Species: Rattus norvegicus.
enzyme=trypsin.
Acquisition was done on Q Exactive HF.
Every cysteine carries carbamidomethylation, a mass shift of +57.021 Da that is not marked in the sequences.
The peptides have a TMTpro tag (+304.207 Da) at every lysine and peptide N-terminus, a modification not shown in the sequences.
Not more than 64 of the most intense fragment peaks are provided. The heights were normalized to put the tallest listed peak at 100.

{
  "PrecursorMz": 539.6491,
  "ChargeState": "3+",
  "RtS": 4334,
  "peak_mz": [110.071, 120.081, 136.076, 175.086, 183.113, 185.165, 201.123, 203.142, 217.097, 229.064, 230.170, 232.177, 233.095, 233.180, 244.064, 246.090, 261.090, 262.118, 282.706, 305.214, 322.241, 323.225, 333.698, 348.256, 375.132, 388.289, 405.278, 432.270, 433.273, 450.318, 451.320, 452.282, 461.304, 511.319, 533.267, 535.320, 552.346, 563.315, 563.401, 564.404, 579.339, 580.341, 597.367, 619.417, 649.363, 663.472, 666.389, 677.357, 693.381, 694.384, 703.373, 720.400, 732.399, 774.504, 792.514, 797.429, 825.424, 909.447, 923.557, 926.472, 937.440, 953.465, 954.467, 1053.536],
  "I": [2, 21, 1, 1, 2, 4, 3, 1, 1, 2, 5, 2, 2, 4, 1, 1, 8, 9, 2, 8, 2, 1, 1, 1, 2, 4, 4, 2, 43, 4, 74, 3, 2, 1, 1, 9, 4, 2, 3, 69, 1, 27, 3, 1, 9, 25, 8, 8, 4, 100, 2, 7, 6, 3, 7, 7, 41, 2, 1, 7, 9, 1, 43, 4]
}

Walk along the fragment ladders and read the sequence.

Given a precursor m/z of 539.6491 and a charge of 3+, the neutral mass equals 1615.925 Da.

y ions in order from the C-terminus, measured from water plus a proton (19.018):
y1 451.320: +432.302 = K(+304.21)
y2 564.404: +113.084 = L/I
y3 663.472: +99.068 = V
y4 792.514: +129.042 = E
y5 923.557: +131.043 = M
Mass difference, last y ion to MH+: 693.38 = a gap (residues unknown)

The b-ion series, read from the N-terminus, with a start of 1.007 (one proton):
b1 433.273: +432.266 = Q with the terminal +304.21
b2 580.341: +147.068 = F
b3 694.384: +114.043 = N
b4 825.424: +131.040 = M
b5 954.467: +129.043 = E
b6 1053.536: +99.069 = V
Beyond the last b ion, up to the whole peptide (MH+, less water): 545.39 = a gap that fits K(+304.21) + L/I (order open)

The peptide that matches is QFNMEVLK, with a calculated mass of 1615.925 Da. Note that the steps do not separate L from I.

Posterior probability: 0.99
Annotation: F immonium (120.081), internal ME-CO (233.095), internal NM (246.090), internal ME (261.090), internal FN (262.118), y2++ (282.706), intact tag (305.214), internal NME (375.132), a1 (405.278), b1 (433.273), y1 (451.320), a2 (552.346), b2-NH3 (563.315), y2 (564.404), b2 (580.341), y3 (663.472), a3 (666.389), b3-NH3 (677.357), b3 (694.384), y4-H2O (774.504), y4 (792.514), a4 (797.429), b4 (825.424), y5 (923.557), a5 (926.472), b5-NH3 (937.440), b5 (954.467), b6 (1053.536)